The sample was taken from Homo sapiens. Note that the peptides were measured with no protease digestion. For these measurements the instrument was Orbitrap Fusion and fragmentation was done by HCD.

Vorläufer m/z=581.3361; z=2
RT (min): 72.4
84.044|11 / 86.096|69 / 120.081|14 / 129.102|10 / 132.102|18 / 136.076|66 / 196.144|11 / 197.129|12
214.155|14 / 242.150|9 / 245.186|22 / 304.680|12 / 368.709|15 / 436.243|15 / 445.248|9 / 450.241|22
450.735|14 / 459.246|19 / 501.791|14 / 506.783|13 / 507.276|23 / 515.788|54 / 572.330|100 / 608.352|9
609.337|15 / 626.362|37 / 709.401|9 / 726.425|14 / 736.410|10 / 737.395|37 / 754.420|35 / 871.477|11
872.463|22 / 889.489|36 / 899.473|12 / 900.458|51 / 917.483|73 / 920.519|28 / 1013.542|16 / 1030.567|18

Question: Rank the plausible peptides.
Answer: QLLRDQYLL
ID confidence: 0.99

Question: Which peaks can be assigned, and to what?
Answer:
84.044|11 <imm Q-NH3> / 86.096|69 <imm L/I> / 120.081|14 <?> / 129.102|10 <?> / 132.102|18 <y1> / 136.076|66 <imm Y> / 196.144|11 <?> / 197.129|12 <?>
214.155|14 <a2> / 242.150|9 <b2> / 245.186|22 <y2> / 304.680|12 <b5-H2O^2> / 368.709|15 <b6-H2O^2> / 436.243|15 <?> / 445.248|9 <?> / 450.241|22 <b7-H2O^2>
450.735|14 <b7-NH3^2> / 459.246|19 <b7^2> / 501.791|14 <?> / 506.783|13 <b8-H2O^2> / 507.276|23 <b8-NH3^2> / 515.788|54 <b8^2> / 572.330|100 <prec-H2O^2> / 608.352|9 <b5-H2O>
609.337|15 <b5-NH3> / 626.362|37 <b5> / 709.401|9 <?> / 726.425|14 <a6> / 736.410|10 <b6-H2O> / 737.395|37 <b6-NH3> / 754.420|35 <b6> / 871.477|11 <?>
872.463|22 <?> / 889.489|36 <a7> / 899.473|12 <b7-H2O> / 900.458|51 <b7-NH3> / 917.483|73 <b7> / 920.519|28 <y7> / 1013.542|16 <b8-NH3> / 1030.567|18 <b8>

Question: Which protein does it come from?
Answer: RAB11-binding protein RELCH (RELCH, Q9P260), residues 100 to 108.